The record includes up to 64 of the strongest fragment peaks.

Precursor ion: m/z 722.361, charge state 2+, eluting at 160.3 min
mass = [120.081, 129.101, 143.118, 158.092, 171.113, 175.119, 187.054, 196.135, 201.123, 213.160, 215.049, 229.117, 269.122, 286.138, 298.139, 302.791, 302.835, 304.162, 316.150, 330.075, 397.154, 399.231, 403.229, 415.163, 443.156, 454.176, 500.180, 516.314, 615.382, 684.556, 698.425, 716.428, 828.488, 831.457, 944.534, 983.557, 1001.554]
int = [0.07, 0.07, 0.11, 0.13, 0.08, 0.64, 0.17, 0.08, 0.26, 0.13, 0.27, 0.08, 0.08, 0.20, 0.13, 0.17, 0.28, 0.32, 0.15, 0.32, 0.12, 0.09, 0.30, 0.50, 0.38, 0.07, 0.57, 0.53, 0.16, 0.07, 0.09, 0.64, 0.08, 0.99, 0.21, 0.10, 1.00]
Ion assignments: y1 at 175.119 | y2 at 304.162 | y3 at 403.229 | y4 at 516.314 | y5 at 615.382 | y6 at 716.428 | y7 at 831.457 | y8 at 944.534 | y9 at 1001.554 | b2 at 215.049 | b3 at 330.075 | b4 at 443.156 | b5 at 500.180 | y1-NH3 at 158.092 | y6-H2O at 698.425 | y9-H2O at 983.557 | a2 at 187.054 | a4 at 415.163 | internal LG-CO at 143.118 | internal LG at 171.113 | internal TV at 201.123 | internal VL at 213.160 | internal DL at 229.117 | internal DLG at 286.138 | internal DTV-H2O at 298.139 | internal DTV at 316.150
Shortlist: {"C(pyrocam)ADLGLDTVLVER": "75%"}

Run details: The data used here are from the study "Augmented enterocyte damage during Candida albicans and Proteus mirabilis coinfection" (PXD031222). Organisms in this study: Candida albicans and Proteus mirabilis HI4320. Cleavage enzyme: trypsin. Acquired on Q Exactive HF.